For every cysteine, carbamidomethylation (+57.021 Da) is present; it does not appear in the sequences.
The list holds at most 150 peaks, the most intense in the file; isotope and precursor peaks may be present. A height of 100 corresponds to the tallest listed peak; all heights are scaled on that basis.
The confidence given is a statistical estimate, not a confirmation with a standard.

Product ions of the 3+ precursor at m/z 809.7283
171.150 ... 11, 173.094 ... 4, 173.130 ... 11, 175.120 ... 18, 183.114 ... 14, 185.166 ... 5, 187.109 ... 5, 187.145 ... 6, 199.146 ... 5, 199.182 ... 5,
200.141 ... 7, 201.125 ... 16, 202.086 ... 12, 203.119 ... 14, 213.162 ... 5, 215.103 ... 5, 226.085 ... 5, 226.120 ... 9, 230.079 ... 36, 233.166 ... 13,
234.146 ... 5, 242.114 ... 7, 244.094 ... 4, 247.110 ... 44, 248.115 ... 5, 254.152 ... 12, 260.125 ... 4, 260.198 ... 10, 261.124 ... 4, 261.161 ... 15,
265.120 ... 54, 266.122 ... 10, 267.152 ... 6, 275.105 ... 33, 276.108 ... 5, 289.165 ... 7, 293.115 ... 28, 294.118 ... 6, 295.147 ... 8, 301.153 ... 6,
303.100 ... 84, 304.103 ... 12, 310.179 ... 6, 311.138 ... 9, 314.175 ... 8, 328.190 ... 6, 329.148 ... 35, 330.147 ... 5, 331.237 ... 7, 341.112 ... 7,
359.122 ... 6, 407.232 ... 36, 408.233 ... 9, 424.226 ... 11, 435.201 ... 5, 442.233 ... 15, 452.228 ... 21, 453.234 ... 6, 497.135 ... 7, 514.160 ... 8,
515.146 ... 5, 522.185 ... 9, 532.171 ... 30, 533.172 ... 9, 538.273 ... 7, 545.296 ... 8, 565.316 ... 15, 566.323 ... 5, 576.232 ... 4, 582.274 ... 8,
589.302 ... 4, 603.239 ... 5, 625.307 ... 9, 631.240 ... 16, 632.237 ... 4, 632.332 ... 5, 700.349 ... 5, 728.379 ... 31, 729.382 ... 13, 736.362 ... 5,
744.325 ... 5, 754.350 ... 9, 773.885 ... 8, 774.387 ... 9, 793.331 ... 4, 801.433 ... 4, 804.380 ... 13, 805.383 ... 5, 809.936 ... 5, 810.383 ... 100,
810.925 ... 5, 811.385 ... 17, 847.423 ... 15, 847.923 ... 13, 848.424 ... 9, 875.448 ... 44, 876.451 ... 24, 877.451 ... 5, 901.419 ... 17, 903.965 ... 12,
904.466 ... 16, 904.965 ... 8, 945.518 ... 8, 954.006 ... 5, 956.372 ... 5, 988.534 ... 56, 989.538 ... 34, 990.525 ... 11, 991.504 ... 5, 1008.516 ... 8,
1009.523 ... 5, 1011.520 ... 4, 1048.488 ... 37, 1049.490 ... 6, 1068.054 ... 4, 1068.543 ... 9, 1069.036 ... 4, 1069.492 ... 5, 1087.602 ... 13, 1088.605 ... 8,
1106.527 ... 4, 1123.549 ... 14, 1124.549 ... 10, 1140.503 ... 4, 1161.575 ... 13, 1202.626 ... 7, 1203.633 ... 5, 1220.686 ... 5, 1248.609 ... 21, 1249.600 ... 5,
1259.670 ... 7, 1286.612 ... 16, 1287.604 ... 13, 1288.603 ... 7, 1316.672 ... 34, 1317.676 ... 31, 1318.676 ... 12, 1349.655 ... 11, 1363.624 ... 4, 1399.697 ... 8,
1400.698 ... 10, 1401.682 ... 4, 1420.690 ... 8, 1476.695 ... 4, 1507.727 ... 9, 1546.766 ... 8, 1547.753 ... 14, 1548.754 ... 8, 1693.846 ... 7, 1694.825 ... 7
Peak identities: 260.20 = y2 +LK, 331.24 = y3 +A, 1008.52 = y8, 1123.55 = y9 +N(deam), 1286.61 = y10 +Y, 1399.70 = y11 +I, 700.35 = y11++, 1546.77 = y12 +F, 773.89 = y12++, 1693.85 = y13 +F, 847.42 = y13++, 903.97 = y14++ +L, 293.12 = b2 +YE, 522.19 = b4 +ND, 1106.53 = y9-NH3, 275.11 = b2-H2O, 603.24 = b5-H2O, 265.12 = a2, 266.12 = a2 M+1, 276.11 = b2-H2O M+1, 294.12 = b2 M+1, 774.39 = y12++ M+1, 847.92 = y13++ M+1, 848.42 = y13++ M+2, 904.47 = y14++ M+1, 904.97 = y14++ M+2, 1009.52 = y8 M+1, 1124.55 = y9 M+1, 1400.70 = y11 M+1
Interpretation: YENDVLFFIYN(deam)REYNDALK (90%) or YENDVLFFIYNREYN(deam)DALK (5%)
Mods: deamidation on N11; Calculated mass: 2426.1430 Da; Precursor mass error: +8.2 ppm; Explained intensity: 19%; Cleavages seen: 11 of 18; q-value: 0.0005; Neutral mass: 2426.163 Da; Stretches of unproven order: Y1-E2, N3-D4, R12-D16, L18-K19

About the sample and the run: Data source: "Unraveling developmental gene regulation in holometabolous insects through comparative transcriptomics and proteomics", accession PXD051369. This sample is of Bombyx mori origin. Conditions of this sample: material: whole animal; time: egg, freshly laid (white); stage: egg. The protease here was trypsin. The measurements used Orbitrap Exploris 480 as the mass spectrometer and HCD for fragmentation.